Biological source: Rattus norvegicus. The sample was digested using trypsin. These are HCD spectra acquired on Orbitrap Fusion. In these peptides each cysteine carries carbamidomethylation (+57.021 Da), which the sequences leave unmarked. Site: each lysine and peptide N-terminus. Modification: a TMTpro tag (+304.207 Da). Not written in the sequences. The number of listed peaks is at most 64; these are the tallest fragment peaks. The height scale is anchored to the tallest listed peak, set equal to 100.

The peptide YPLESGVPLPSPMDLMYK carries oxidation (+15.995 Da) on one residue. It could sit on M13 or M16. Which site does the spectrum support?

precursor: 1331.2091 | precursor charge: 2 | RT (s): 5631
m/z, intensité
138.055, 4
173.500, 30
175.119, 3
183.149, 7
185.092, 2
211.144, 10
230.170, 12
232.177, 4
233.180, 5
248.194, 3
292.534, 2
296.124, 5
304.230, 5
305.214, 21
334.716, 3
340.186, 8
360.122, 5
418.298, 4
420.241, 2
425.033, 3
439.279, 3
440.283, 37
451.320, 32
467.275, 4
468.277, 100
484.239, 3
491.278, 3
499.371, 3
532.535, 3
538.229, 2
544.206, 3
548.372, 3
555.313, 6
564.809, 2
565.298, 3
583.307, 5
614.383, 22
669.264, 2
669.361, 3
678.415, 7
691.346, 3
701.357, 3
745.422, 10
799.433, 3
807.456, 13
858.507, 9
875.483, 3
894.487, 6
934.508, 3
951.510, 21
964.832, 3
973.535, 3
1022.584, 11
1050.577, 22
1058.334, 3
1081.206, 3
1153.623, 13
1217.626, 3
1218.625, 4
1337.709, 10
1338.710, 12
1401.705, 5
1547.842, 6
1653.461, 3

The position is M13, as in YPLESGVPLPSPM[Oxidation]DLMYK. The ions y3 at 745.422, y4 at 858.507 and y5 at 973.535 fit M13 and not M16.

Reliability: 99%
Ion assignments: 451.320 (y1); 614.383 (y2); 745.422 (y3); 858.507 (y4); 973.535 (y5); 1217.626 (y7); 1401.705 (y9); 701.357 (y9++); 468.277 (b1); 678.415 (b3); 807.456 (b4); 894.487 (b5); 951.510 (b6); 1050.577 (b7); 1153.623 (y7-CH4SO); 1337.709 (y9-CH4SO); 669.361 (y9-CH4SO++); 1547.842 (y11-CH4SO); 440.283 (a1); 1022.584 (a7); 183.149 (int. PL-CO); 185.092 (int. PS); 211.144 (int. PL); 340.186 (int. PLE); 360.122 (int. PM[Oxidation]D); 484.239 (int. PLESG); 544.206 (int. PSPM[Oxidation]D); 583.307 (int. PLESGV); 305.214 (tag ion); 1218.625 (y7 isotope); 1338.710 (y9-CH4SO isotope)